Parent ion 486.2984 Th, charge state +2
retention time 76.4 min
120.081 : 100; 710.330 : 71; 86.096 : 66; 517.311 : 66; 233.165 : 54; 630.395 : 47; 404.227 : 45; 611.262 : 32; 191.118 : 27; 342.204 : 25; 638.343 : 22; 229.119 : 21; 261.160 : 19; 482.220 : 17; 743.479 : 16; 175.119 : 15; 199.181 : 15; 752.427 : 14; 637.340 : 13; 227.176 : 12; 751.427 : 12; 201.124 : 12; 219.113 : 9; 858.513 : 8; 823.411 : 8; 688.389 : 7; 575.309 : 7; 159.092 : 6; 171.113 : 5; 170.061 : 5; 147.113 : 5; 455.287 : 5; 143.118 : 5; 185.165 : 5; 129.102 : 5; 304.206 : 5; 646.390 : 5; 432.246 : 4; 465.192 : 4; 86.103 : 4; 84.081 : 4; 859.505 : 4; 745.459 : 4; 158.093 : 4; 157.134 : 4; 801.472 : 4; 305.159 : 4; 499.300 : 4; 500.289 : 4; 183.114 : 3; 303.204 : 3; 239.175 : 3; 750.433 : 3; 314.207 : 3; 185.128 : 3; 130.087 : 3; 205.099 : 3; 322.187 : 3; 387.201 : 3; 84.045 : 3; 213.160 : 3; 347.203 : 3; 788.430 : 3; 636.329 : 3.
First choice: LDILLGTAR
Confidence: secure
PTMs: none
Share of listed intensity explained: 38%
Measured neutral mass: 970.582 Da
Fragment matches:
m/z 86.096: imm(L/I)
m/z 517.311: y5
m/z 630.395: y6
m/z 404.227: y4
m/z 342.204: b3
m/z 229.119: b2
m/z 743.479: y7
m/z 175.119: y1
m/z 201.124: a2
m/z 858.513: y8
m/z 455.287: b4
m/z 158.093: y1-NH3
m/z 499.300: y5-H2O
m/z 500.289: y5-NH3
m/z 314.207: a3
m/z 387.201: y4-NH3
m/z 347.203: y3
Looks chimeric with: FLVEC[Carbamidomethyl]FR (2+, m/z 485.74): b2 261.160, y2 322.187, y3 482.220, y4 611.262, y5 710.330, y6 823.411

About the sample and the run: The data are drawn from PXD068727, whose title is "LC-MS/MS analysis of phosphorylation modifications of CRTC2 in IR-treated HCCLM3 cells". Species of origin: Homo sapiens. Conditions of this sample: strain: HCCLM3; material: cells; treatment: ionizing irradiation; extract: CRTC2 pull-down, tryptic digest. The digesting enzyme was trypsin. The measurements used Orbitrap Eclipse as the mass spectrometer and HCD for fragmentation.